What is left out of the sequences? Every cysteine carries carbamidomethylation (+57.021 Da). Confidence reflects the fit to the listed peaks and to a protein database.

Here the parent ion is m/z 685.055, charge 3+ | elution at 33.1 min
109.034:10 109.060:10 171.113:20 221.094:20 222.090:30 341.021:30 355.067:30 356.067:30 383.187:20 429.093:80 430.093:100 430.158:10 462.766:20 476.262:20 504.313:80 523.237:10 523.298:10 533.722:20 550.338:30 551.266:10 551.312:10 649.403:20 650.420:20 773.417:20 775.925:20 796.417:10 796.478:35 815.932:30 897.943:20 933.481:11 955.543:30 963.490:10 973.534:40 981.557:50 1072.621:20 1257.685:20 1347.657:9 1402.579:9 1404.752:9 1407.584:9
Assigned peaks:
462.766 y7²⁺
504.313 b4
550.338 y4
649.403 y5
773.417 b7
796.478 y6
955.543 b9-H2O
973.534 b9
981.557 y8
1072.621 b10
1257.685 b12
1404.752 b13
ID: KYLVPGDLSVGQFVYVIR
Assignment confidence: probable, 90%
Modifications: none; Molecular formula: C98H153N23O25; Monoisotopic mass: 2052.1408 Da; Matched intensity: 38%; Bonds covered: 8 of 17; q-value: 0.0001; Observed mass: 2052.143 Da; Order taken from the database: K1-V4, P5-D7, L8-S9, Y15-R18

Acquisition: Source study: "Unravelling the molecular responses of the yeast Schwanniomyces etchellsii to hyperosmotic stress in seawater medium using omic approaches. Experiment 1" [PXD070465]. Recorded for this sample: organism: Schwanniomyces etchellsii; strain: CECT 11406; material: yeast cells. Proteins were subjected to digestion with trypsin. The instrument in this experiment was TripleTOF 6600+.